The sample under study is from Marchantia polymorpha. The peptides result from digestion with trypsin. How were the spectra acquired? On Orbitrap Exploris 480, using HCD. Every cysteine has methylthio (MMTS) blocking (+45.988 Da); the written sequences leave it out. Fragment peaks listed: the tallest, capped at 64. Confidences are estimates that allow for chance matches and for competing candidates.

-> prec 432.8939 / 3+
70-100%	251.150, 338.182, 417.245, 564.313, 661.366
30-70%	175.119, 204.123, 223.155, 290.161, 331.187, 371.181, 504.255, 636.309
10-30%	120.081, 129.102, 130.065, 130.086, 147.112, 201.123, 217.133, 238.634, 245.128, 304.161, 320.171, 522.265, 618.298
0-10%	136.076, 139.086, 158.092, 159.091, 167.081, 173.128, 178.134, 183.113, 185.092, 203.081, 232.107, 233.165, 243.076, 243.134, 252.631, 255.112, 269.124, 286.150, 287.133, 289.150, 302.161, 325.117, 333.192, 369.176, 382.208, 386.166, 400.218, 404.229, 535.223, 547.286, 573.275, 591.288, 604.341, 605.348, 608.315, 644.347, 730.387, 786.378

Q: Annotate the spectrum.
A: y1 at 175.12, y2 at 304.16, y3 at 417.25, y4 at 564.31, y5 at 661.37, y5^2+ at 331.19, b2 at 251.15, b3 at 338.18, b5 at 522.27, b6 at 636.31, y1-17 at 158.09, y2-18 at 286.15, y2-17 at 287.13, y3-17 at 400.22, y4-17 at 547.29, b3-18 at 320.17, b5-18 at 504.26, b5-18^2+ at 252.63, b6-18 at 618.30, a2 at 223.16, a6 at 608.32, int SP-18 at 167.08, int LS-28 at 173.13, int LS-18 at 183.11, int SP at 185.09, int LS at 201.12, int PF-28 at 217.13, int LE at 243.13, int PF at 245.13, int SPSN at 386.17, immonium F at 120.08

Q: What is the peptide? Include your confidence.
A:
1. HLSPSNPFLER (99%)

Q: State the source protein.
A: PLAC8 family protein (Mp_5g18280, A0AAF6BJP2), residues 727 to 737; number of other genes with the same peptide: 1.

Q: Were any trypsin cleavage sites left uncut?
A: Zero missed sites.

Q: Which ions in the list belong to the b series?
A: b2, b3, b5 and b6.

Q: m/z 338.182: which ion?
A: Ion b3 is the peak at m/z 338.182: the first 3 residues (HLS), charge 1+.